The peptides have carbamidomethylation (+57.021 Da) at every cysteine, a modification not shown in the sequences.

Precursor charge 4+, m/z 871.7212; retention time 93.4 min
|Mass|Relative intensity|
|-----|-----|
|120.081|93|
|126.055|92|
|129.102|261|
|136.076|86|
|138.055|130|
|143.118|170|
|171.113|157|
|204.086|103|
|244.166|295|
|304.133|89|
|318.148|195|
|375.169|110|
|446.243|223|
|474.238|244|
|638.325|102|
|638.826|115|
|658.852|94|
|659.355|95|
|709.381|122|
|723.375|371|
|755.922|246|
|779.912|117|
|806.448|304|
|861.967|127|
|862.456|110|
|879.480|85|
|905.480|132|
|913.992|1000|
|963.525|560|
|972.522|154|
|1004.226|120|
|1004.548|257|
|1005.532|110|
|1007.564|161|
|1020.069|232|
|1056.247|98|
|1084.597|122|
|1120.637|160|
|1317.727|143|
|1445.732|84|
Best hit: GIM[+15.9949]GVFTKPIGGAAELVSQTGYGILHGAGLSQLPK
Certainty: very likely, 90%
Close rivals: -
Mods: oxidation on M3 | Precursor mass error: -1.1 ppm | Share of listed intensity explained: 80% | Cleavages seen: 14 of 34 | Precursor neutral mass: 3482.856 Da
Ion assignments:
* 120.081 = imm. F
* 129.102 = y1-H2O
* 136.076 = imm. Y
* 143.118 = a2
* 171.113 = b2
* 244.166 = y2
* 304.133 = internal M[+15.9949]GV
* 318.148 = b3
* 375.169 = b4
* 446.243 = a5
* 474.238 = b5
* 658.852 = b14++
* 659.355 = b14++ M+1
* 723.375 = b15++
* 755.922 = y15++
* 779.912 = b16++
* 806.448 = y16++
* 861.967 = y17-NH3++
* 905.480 = y18-NH3++
* 913.992 = y18++
* 963.525 = y19++
* 1004.226 = y30+++
* 1007.564 = y10
* 1020.069 = y20++
* 1056.247 = y32+++
* 1084.597 = y21++
* 1120.637 = y11
* 1317.727 = y27++

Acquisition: This one is from Homo sapiens. Experimental condition: strain: Jurkat; extract: K-GG peptide immunoprecipitation; method: SILAC triple labelling (light/medium/heavy), basic reversed-phase fractionation; fraction: basic reversed-phase fraction 8. Digestion was done with trypsin. Fragmented using HCD.